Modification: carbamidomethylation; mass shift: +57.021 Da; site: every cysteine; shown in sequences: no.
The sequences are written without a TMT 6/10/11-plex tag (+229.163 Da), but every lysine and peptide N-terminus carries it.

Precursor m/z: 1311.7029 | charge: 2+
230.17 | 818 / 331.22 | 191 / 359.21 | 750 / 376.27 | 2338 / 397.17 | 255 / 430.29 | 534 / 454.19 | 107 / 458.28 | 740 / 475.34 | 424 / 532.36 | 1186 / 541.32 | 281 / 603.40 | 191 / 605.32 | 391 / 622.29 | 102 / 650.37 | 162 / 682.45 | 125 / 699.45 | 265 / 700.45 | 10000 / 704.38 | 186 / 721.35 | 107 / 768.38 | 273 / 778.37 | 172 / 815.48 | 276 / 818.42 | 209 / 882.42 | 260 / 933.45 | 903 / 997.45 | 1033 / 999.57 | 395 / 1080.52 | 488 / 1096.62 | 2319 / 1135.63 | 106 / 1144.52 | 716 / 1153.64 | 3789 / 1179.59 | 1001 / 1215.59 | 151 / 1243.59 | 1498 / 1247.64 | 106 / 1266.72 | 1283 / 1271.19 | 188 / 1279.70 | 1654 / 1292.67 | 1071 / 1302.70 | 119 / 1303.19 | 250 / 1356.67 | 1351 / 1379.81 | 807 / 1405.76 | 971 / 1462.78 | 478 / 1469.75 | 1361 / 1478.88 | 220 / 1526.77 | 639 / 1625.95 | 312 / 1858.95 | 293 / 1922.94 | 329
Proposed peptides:
#1 EVM(ox)YNDFVIIGPPSDPAGVK (confident, 99%)
PTMs: oxidation on M3
Calculated mass: 2621.3817 Da
Precursor mass error: +3.7 ppm
Bonds covered: 18 of 19
Source protein: Tungsten ABC transporter substrate-binding protein (DQK91_04890, A0A6P1ZKL6)
Protein's organism: Oceanidesulfovibrio marinus
Measured neutral mass: 2621.391 Da
Peak identities:
376.27: y1+ +K
475.34: y2+ +V
532.36: y3+ +G
603.40: y4+ +A
700.45: y5+ +P
815.48: y6+ +D
999.57: y8+ +PS
1096.62: y9+ +P
1153.64: y10+ +G
1266.72: y11+ +I
1379.81: y12+ +I
1478.88: y13+ +V
1625.95: y14+ +F
359.21: b1+ +E
458.28: b2+ +V
605.32: b3+ +M(ox)
768.38: b4+ +Y
882.42: b5+ +N
997.45: b6+ +D
1144.52: b7+ +F
1243.59: b8+ +V
1356.67: b9+ +I
1469.75: b10+ +I
1526.77: b11+ +G
1922.94: b15+
1135.63: y10-H2O+
541.32: b3-CH4SO+
704.38: b4-CH4SO+
818.42: b5-CH4SO+
933.45: b6-CH4SO+
1080.52: b7-CH4SO+
1179.59: b8-CH4SO+
1292.67: b9-CH4SO+
1405.76: b10-CH4SO+
1462.78: b11-CH4SO+
1858.95: b15-CH4SO+
331.22: a1+
430.29: a2+
1215.59: a8+
1279.70: prec-CH4SO++
1302.70: prec-H2O++
1303.19: prec-NH3++
397.17: int PPSD
230.17: whole tag

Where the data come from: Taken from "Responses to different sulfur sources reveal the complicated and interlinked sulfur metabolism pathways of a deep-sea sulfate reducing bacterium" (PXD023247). The sample under study is from Oceanidesulfovibrio marinus. The proteins were cleaved with trypsin. Fragmentation by HCD; spectra measured on Q Exactive Plus.